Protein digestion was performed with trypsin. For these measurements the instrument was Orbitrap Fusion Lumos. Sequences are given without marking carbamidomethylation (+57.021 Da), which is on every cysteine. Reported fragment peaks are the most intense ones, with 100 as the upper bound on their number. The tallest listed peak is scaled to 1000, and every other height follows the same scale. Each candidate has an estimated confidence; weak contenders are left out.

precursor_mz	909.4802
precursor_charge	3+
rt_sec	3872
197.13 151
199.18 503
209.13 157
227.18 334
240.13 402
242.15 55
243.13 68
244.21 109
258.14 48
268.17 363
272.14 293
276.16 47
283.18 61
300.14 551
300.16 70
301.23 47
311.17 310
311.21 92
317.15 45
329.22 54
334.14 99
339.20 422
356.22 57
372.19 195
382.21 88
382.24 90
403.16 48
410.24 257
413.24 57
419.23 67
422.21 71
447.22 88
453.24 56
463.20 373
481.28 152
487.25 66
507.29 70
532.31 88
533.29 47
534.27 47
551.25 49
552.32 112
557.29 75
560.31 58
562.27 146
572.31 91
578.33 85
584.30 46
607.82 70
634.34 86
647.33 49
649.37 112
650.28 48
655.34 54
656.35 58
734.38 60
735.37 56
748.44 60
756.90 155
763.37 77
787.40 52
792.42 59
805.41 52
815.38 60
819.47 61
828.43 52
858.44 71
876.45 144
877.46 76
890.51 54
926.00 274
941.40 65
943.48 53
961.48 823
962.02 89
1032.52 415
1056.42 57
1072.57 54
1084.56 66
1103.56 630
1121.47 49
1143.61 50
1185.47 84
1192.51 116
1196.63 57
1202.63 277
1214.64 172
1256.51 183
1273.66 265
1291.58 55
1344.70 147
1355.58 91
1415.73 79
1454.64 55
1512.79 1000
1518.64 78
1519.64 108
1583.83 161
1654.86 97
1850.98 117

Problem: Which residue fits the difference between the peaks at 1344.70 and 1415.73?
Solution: A difference of 71.03 is observed; it matches alanine (A), residue mass 71.04.

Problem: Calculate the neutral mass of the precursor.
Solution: 2725.419 Da, i.e. (m/z − 1.00728) × 3.

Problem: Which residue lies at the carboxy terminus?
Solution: It is lysine (K).

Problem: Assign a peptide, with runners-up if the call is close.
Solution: LLEGFSSAAPVAAPAAAVAAPTETKEEK
Probability: 0.99
Close rivals: none in contention

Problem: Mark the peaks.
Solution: 1512.79 = y15 | 961.48 = y8 | 1103.56 = y10 | 199.18 = a2 | 339.20 = int(AAPV) | 1032.52 = y9 | 240.13 = int(AAP) | 268.17 = int(APV) | 227.18 = b2 | 311.17 = int(AAPA) | 1202.63 = y11 | 926.00 = y19(2+) | 1273.66 = y12 | 410.24 = int(PAAAV) | 1214.64 = b13 | 1583.83 = y16 | 756.90 = y15(2+) | 481.28 = int(PAAAVA) | 197.13 = int(PV) | 1344.70 = y13 | 876.45 = b9 | 1850.98 = y19 | 334.14 = int(EGF) | 1654.86 = y17 | 532.31 = a5 | 447.22 = int(LEGF) | 634.34 = y5 | 1415.73 = y14 | 877.46 = y18(2+) | 557.29 = int(PTETK) | 858.44 = b9-18 | 300.16 = int(LEG) | 507.29 = int(PVAAPA) | 243.13 = int(LE) | 734.38 = b7 | 792.42 = y16(2+) | 560.31 = b5 | 356.22 = b3 | 413.24 = b4 | 1196.63 = b13-18 | 242.15 = int(VAA) | 1072.57 = b11 | 943.48 = y8-18 | 787.40 = b8-18 | 805.41 = b8 | 1143.61 = b12 | 258.14 = y2-18 | 276.16 = y2 | 533.29 = y4 | 317.15 = int(SSAA)

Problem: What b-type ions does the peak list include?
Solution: b2, b3, b4, b5, b7, b8, b9, b11, b12 and b13.

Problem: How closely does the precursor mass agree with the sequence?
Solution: That is an error of +0.5 ppm, since the calculated m/z is 909.4798.